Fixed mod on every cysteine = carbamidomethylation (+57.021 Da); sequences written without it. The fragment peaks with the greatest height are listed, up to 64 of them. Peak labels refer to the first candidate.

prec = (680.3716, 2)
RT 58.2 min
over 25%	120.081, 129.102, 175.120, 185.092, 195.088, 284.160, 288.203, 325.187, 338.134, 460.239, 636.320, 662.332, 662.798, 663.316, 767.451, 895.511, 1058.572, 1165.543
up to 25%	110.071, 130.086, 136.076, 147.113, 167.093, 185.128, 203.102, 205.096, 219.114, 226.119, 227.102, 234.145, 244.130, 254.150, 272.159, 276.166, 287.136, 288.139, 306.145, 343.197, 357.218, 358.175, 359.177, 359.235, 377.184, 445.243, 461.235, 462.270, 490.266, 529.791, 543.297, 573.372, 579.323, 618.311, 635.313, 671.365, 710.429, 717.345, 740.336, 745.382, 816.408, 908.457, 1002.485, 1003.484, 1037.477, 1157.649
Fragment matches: 110.071 imm H; 136.076 imm Y; 175.120 y1; 185.092 b2-H2O; 203.102 b2; 284.160 b3-H2O; 288.203 y2; 529.791 y9++; 573.372 y5; 579.323 y10++; 671.365 prec-H2O++; 710.429 y6; 767.451 y7; 895.511 y8; 1058.572 y9; 1157.649 y10
What it could be:
- TTVYQGHTALLR 0.99
Modified residues: none | Calculated monoisotopic mass: 1358.7306 Da | Mass error: -1.5 ppm | Matched intensity: 32% | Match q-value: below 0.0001
Another precursor seems to contribute: KDIWVQEPESK (2+, m/z 679.85): 147.113 y1; 234.145 y2; 244.130 b2; 460.239 y4; 717.345 y6; 816.408 y7; 1002.485 y8

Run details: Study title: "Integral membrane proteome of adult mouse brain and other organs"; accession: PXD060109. Sample source (organism): Mus musculus. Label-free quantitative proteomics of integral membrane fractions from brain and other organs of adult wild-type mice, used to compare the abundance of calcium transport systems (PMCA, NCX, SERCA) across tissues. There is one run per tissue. Sample conditions: genotype: wild type; material: lung; extract: integral membrane fraction (carbonate-extracted); time: adult. Protein cleavage by trypsin.